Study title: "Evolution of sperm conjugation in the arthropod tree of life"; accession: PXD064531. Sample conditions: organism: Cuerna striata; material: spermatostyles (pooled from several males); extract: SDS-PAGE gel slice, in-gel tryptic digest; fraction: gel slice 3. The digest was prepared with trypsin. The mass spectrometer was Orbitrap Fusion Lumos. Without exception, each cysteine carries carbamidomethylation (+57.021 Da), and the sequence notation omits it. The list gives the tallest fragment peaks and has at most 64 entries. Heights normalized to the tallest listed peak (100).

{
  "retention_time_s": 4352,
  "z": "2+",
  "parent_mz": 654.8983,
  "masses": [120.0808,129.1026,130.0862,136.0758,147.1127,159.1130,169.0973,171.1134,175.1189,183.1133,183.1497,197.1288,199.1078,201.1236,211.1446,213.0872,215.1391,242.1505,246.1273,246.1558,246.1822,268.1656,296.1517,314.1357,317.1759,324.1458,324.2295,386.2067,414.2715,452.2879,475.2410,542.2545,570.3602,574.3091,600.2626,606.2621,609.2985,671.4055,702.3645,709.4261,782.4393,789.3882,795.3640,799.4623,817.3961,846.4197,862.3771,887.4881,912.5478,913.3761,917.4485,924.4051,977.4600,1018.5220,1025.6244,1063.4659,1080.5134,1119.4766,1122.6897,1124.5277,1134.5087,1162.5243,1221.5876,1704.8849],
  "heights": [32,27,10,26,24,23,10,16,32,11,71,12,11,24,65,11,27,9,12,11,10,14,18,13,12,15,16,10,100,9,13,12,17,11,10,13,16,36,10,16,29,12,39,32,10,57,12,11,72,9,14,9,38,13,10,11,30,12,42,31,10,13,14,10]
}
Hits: {"SVPIIQTGVPAVK": "99%"}
Elemental formula: C60H105N15O17
Bond coverage: 9 of 12
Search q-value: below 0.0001
Observed mass: 1307.782 Da
Residues the ladder does not order: S1-V2, G8-V9, P10-A11
Annotation: 414.27 is y4, 912.55 is y9, 1122.69 is y11, 671.41 is y7, 799.46 is y8, 782.44 is y8-NH3, 129.10 is y1-H2O, 147.11 is y1, 159.11 is a2, 570.36 is y6, 324.23 is internal PII, 268.17 is internal VPA, 1025.62 is y10, 169.10 is b2-H2O, 246.18 is y2, 130.09 is y1-NH3, 452.29 is internal PIIQ